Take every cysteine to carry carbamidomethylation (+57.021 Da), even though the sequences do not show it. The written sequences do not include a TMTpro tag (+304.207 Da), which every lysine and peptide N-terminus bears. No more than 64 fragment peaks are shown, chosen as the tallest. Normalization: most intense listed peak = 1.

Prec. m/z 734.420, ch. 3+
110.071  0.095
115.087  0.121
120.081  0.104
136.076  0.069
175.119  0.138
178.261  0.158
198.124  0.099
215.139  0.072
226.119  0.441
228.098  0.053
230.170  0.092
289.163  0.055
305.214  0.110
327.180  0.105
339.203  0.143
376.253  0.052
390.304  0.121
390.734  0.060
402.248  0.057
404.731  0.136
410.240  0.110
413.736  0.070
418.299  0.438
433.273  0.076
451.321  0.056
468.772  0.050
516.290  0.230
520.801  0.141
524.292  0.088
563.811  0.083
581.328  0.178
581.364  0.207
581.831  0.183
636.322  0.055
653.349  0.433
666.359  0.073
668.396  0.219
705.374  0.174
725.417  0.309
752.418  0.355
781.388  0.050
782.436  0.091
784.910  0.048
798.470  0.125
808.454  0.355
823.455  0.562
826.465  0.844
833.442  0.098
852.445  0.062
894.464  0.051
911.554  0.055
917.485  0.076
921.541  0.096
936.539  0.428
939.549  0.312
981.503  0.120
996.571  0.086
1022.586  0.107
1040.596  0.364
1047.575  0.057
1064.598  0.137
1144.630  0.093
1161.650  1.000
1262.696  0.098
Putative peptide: IYSGTLTPQLAVHNINR, firm, 99%
Calculated monoisotopic mass: 2200.2289 Da
Cleavages seen: 16 of 16
Protein: Ribosome-releasing factor 2, mitochondrial (Gfm2, Q8R2Q4)
Protein positions: 388-404
Organism: Mus musculus
Stretches of unproven order: none
Assigned peaks: Imm-H 110.07, Imm-Y 136.08, y1+ 175.12, internal-PQ-CO 198.12, internal-TL 215.14, internal-PQ 226.12, y2+ 289.16, cleaved tag 305.21, y5++ 327.18, internal-PQL 339.20, a1+ 390.30, y3+ 402.25, internal-PQLA 410.24, b1+ 418.30, y8++ 468.77, y4+ 516.29, y9-NH3++ 524.29, y10++ 581.33, b2+ 581.36, y10++ M+1 581.83, y5-NH3+ 636.32, y5+ 653.35, b3+ 668.40, b4+ 725.42, y6+ 752.42, a5+ 798.47, b5-H2O+ 808.45, y7+ 823.46, b5+ 826.47, a6+ 911.55, b6-H2O+ 921.54, y8+ 936.54, b6+ 939.55, b7-H2O+ 1022.59, b7+ 1040.60, y9-NH3+ 1047.58, y9+ 1064.60, y10-NH3+ 1144.63, y10+ 1161.65, y11+ 1262.70

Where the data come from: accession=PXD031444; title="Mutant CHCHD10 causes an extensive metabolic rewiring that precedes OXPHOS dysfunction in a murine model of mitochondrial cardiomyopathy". The sample is from Mus musculus. The peptides result from digestion with trypsin. Acquisition: HCD on Orbitrap Fusion Lumos.